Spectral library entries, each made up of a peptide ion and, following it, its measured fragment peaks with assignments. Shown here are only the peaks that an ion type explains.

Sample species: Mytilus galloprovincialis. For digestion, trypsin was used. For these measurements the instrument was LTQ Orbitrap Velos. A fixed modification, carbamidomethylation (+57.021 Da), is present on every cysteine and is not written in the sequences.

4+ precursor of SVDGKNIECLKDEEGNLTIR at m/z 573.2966
pico m/z 158.093, int. 0.04 = y1-NH3
pico m/z 159.113, int. 1.00 = a2
pico m/z 172.072, int. 0.04 = int GN
pico m/z 175.120, int. 0.26 = y1
pico m/z 186.124, int. 0.11 = y3-H2O²⁺
pico m/z 187.108, int. 0.20 = b2
pico m/z 187.145, int. 0.10 = int LT-CO
pico m/z 197.129, int. 0.03 = int LT-H2O
pico m/z 200.140, int. 0.17 = int NI-CO
pico m/z 215.140, int. 0.08 = int LT
pico m/z 217.083, int. 0.04 = int DE-CO
pico m/z 228.135, int. 0.07 = int NI
pico m/z 245.078, int. 0.04 = int DE
pico m/z 271.177, int. 0.04 = y2-NH3
pico m/z 288.204, int. 0.14 = y2
pico m/z 290.081, int. 0.04 = int EC
pico m/z 301.152, int. 0.06 = b6²⁺
pico m/z 389.252, int. 0.39 = y3
pico m/z 415.195, int. 0.07 = int DGKN
pico m/z 502.336, int. 0.15 = y4
pico m/z 587.807, int. 0.03 = y10²⁺
pico m/z 616.378, int. 0.06 = y5
pico m/z 673.402, int. 0.11 = y6
pico m/z 702.019, int. 0.14 = y18³⁺
pico m/z 714.382, int. 0.03 = b7
pico m/z 724.367, int. 0.05 = y12²⁺
pico m/z 780.383, int. 0.04 = y13-NH3²⁺
pico m/z 780.878, int. 0.04 = y13-NH3²⁺ isotope
pico m/z 785.411, int. 0.05 = y7-NH3
pico m/z 788.891, int. 0.05 = y13²⁺
pico m/z 802.447, int. 0.05 = y7
pico m/z 845.433, int. 0.04 = y14²⁺
pico m/z 893.944, int. 0.04 = y15-NH3²⁺
pico m/z 894.914, int. 0.06 = b16²⁺
pico m/z 902.451, int. 0.09 = y15²⁺
pico m/z 931.493, int. 0.05 = y8
pico m/z 1029.492, int. 0.07 = y9-NH3
pico m/z 1046.513, int. 0.11 = y9
pico m/z 1174.614, int. 0.04 = y10
Posterior probability: 0.99

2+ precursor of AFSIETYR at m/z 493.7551
pico m/z 120.082, int. 0.43 = imm. F
pico m/z 136.076, int. 0.16 = imm. Y
pico m/z 158.093, int. 0.07 = y1-NH3
pico m/z 173.129, int. 0.40 = int SI-CO
pico m/z 175.120, int. 0.20 = y1
pico m/z 183.114, int. 0.03 = int SI-H2O
pico m/z 191.119, int. 0.90 = a2
pico m/z 201.124, int. 0.11 = int SI
pico m/z 203.104, int. 0.02 = int ET-CO
pico m/z 207.114, int. 0.04 = int FS-CO
pico m/z 213.088, int. 0.04 = int ET-H2O
pico m/z 215.140, int. 0.04 = int IE-CO
pico m/z 217.098, int. 0.03 = int FS-H2O
pico m/z 219.114, int. 0.26 = b2
pico m/z 231.099, int. 0.02 = int ET
pico m/z 235.109, int. 0.04 = int FS
pico m/z 237.124, int. 0.13 = int TY-CO
pico m/z 243.135, int. 0.03 = int IE
pico m/z 265.120, int. 0.02 = int TY
pico m/z 288.136, int. 0.09 = b3-H2O
pico m/z 306.146, int. 0.08 = b3
pico m/z 321.157, int. 0.10 = y2-NH3
pico m/z 330.165, int. 0.02 = int SIE
pico m/z 338.184, int. 0.06 = y2
pico m/z 422.206, int. 0.04 = y3-NH3
pico m/z 431.214, int. 0.02 = int SIET
pico m/z 439.232, int. 0.20 = y3
pico m/z 449.227, int. 0.02 = y7-H2O²⁺
pico m/z 550.264, int. 0.06 = y4-H2O
pico m/z 551.253, int. 0.02 = y4-NH3
pico m/z 568.275, int. 0.47 = y4
pico m/z 681.360, int. 0.23 = y5
pico m/z 750.382, int. 0.04 = y6-H2O
pico m/z 768.392, int. 1.00 = y6
pico m/z 915.462, int. 0.03 = y7
Posterior probability: 0.99

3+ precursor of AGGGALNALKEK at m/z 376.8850
pico m/z 129.066, int. 0.09 = b2
pico m/z 129.102, int. 0.12 = y1-H2O
pico m/z 130.086, int. 0.03 = y1-NH3
pico m/z 147.113, int. 0.07 = y1
pico m/z 157.134, int. 0.05 = int AL-CO
pico m/z 158.092, int. 0.06 = a3
pico m/z 172.072, int. 0.14 = int GGG
pico m/z 185.128, int. 0.02 = int AL
pico m/z 186.087, int. 0.14 = b3
pico m/z 215.114, int. 0.11 = a4
pico m/z 228.135, int. 0.07 = int LN
pico m/z 242.186, int. 0.03 = int LK
pico m/z 243.109, int. 0.13 = b4
pico m/z 258.145, int. 0.08 = y2-H2O
pico m/z 276.155, int. 0.08 = y2
pico m/z 299.171, int. 0.09 = int ALN
pico m/z 314.145, int. 0.03 = b5
pico m/z 334.198, int. 0.03 = y10³⁺
pico m/z 351.711, int. 0.03 = y6²⁺
pico m/z 353.204, int. 0.02 = y11³⁺
pico m/z 356.193, int. 0.03 = int GALN
pico m/z 404.251, int. 0.09 = y3
pico m/z 408.253, int. 0.12 = y7²⁺
pico m/z 443.771, int. 0.11 = y8²⁺
pico m/z 472.282, int. 0.18 = y9²⁺
pico m/z 492.281, int. 0.03 = y10-NH3²⁺
pico m/z 500.793, int. 0.53 = y10²⁺
pico m/z 517.334, int. 0.08 = y4
pico m/z 520.299, int. 0.02 = y11-H2O²⁺
pico m/z 520.791, int. 0.05 = y11-NH3²⁺
pico m/z 524.245, int. 0.02 = b7-NH3
pico m/z 529.303, int. 1.00 = y11²⁺
pico m/z 588.372, int. 0.13 = y5
pico m/z 685.390, int. 0.05 = y6-NH3
pico m/z 702.415, int. 0.28 = y6
pico m/z 798.476, int. 0.02 = y7-NH3
pico m/z 815.498, int. 0.12 = y7
Posterior probability: 0.99

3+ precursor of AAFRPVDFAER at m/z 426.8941
pico m/z 115.087, int. 0.11 = a2
pico m/z 120.081, int. 0.41 = imm. F
pico m/z 143.082, int. 0.12 = b2
pico m/z 157.109, int. 0.03 = y1-H2O
pico m/z 158.093, int. 0.12 = y1-NH3
pico m/z 169.134, int. 0.24 = int PV-CO
pico m/z 173.093, int. 0.07 = int AE-CO
pico m/z 175.120, int. 0.43 = y1
pico m/z 191.119, int. 0.19 = int AF-CO
pico m/z 197.129, int. 0.08 = int PV
pico m/z 201.088, int. 0.06 = int AE
pico m/z 219.114, int. 0.09 = int AF
pico m/z 235.109, int. 0.18 = int DF-CO
pico m/z 263.104, int. 0.06 = int DF
pico m/z 272.156, int. 0.03 = b5²⁺
pico m/z 312.156, int. 0.22 = int PVD
pico m/z 358.171, int. 0.03 = y3-NH3
pico m/z 375.197, int. 0.15 = y3
pico m/z 446.252, int. 0.05 = b4
pico m/z 468.258, int. 0.03 = int RPVD
pico m/z 495.262, int. 0.07 = y8²⁺
pico m/z 522.269, int. 0.27 = y4
pico m/z 559.793, int. 0.03 = y9-H2O²⁺
pico m/z 568.798, int. 1.00 = y9²⁺
pico m/z 604.316, int. 0.52 = y10²⁺
pico m/z 637.296, int. 0.11 = y5
pico m/z 736.366, int. 0.03 = y6
pico m/z 757.402, int. 0.09 = b7
pico m/z 833.421, int. 0.12 = y7
Posterior probability: 0.99

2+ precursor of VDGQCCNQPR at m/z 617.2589
pico m/z 133.042, int. 0.25 = imm. C(cam)
pico m/z 145.060, int. 0.13 = int DG-CO
pico m/z 158.092, int. 0.27 = y1-NH3
pico m/z 173.055, int. 0.24 = int DG
pico m/z 175.118, int. 0.72 = y1
pico m/z 186.087, int. 0.22 = int GQ
pico m/z 187.107, int. 0.34 = a2
pico m/z 215.102, int. 0.43 = b2
pico m/z 255.144, int. 0.37 = y2-NH3
pico m/z 272.171, int. 1.00 = y2
pico m/z 275.081, int. 0.15 = int CN
pico m/z 301.116, int. 0.12 = int DGQ
pico m/z 321.068, int. 0.11 = int CC
pico m/z 346.114, int. 0.06 = int GQC
pico m/z 383.202, int. 0.10 = y3-NH3
pico m/z 400.229, int. 0.17 = y3
pico m/z 417.670, int. 0.06 = y6²⁺
pico m/z 435.108, int. 0.08 = int CCN
pico m/z 497.246, int. 0.06 = y4-NH3
pico m/z 514.271, int. 0.29 = y4
pico m/z 563.168, int. 0.05 = int QCCN
pico m/z 657.276, int. 0.07 = y5-NH3
pico m/z 674.302, int. 0.52 = y5
pico m/z 834.331, int. 0.92 = y6
pico m/z 945.367, int. 0.06 = y7-NH3
pico m/z 1019.411, int. 0.28 = y8
pico m/z 1134.436, int. 0.29 = y9
Posterior probability: 0.99